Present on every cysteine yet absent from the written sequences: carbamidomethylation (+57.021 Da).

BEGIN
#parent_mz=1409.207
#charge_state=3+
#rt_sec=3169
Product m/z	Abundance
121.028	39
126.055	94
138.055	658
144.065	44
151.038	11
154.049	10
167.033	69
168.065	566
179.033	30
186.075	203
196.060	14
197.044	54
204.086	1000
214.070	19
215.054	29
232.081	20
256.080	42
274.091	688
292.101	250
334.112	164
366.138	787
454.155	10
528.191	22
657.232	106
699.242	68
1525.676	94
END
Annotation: nothing assigned
Interpretation: no peptide assigned
Neutral mass: 4224.599 Da

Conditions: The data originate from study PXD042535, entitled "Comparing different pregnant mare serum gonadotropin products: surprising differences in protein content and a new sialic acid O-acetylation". The specimen is from Equus caballus. The protease used was trypsin. The instrument in this experiment was Q Exactive.